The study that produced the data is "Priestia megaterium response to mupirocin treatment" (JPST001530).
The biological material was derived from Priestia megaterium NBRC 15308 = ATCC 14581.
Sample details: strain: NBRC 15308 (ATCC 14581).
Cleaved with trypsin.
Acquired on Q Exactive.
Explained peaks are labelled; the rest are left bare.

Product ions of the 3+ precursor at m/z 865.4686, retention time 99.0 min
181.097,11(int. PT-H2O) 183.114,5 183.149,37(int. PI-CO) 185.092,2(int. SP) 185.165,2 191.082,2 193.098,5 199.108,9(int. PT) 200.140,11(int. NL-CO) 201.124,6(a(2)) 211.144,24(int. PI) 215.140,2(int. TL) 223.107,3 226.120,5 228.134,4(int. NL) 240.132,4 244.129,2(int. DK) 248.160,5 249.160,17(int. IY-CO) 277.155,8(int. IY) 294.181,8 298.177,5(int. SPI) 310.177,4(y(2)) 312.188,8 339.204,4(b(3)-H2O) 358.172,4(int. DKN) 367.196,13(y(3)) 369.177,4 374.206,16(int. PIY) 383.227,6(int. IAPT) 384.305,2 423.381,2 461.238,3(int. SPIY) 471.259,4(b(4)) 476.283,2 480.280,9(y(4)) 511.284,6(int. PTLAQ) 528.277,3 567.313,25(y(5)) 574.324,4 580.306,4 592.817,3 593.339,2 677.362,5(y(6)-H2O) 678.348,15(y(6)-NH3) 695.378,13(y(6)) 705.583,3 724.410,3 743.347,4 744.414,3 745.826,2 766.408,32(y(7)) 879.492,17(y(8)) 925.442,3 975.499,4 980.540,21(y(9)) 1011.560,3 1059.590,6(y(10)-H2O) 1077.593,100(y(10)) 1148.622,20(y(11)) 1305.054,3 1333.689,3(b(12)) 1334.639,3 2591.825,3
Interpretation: IDKNLGTMSPIYIAPTLAQSLGYK (possible); or LDKNLGTMSPIYIAPTLAQSLGYK (possible)
These differ only by I and L, which have the same mass.
Observed mass: 2593.384 Da